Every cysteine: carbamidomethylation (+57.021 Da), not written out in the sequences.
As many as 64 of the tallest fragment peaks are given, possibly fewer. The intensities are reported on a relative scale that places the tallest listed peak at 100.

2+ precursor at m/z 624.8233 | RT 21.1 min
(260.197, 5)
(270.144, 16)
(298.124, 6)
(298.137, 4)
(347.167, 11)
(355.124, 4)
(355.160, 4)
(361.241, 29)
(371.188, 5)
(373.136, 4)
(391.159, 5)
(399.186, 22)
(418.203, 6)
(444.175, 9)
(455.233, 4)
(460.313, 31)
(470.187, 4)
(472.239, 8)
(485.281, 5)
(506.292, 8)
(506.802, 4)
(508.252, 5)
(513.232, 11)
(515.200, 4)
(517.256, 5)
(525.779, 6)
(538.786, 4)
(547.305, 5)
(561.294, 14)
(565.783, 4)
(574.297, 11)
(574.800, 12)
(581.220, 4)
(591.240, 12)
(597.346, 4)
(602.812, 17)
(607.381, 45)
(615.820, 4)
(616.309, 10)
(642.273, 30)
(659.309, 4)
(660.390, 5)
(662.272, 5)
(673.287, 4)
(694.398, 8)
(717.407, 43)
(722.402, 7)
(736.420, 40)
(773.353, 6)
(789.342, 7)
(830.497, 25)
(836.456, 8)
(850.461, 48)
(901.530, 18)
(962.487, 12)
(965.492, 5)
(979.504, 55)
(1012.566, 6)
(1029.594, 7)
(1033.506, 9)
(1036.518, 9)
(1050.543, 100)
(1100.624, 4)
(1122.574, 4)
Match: (+26)-TAAENEFVTLK, probability 90%
Modified residues: an acetaldehyde adduct on the N-terminus | Calculated mass: 1247.6398 Da | Error: -6.2 ppm | Cleavages seen: 9 of 10 | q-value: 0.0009 | Neutral mass: 1247.632 Da | Order not fixed by the main ion series: L10-K11
Fragment annotation: {"y2": 260.197, "y3": 361.241, "y4": 460.313, "y5": 607.381, "y6": 736.420, "y7": 850.461, "y8": 979.504, "y9": 1050.543, "y9(2+)": 525.779, "y10(2+)": 561.294, "b3": 270.144, "b4": 399.186, "b5": 513.232, "b6": 642.273, "b7": 789.342, "y8-17": 962.487, "y9-17": 1033.506, "y9-17(2+)": 517.256, "a4": 371.188, "parent-18(2+)": 615.820, "parent-17(2+)": 616.309, "ENE-18 internal": 355.124, "ENE internal": 373.136, "NEF internal": 391.159}

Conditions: The analysed material came from Homo sapiens. Experimental condition: strain: HIEC-6; treatment: anti-Golm1 (GP73) antibody pull-down; extract: immunoprecipitation. Enzyme: trypsin. Measured on Bruker Daltonics timsTOF series.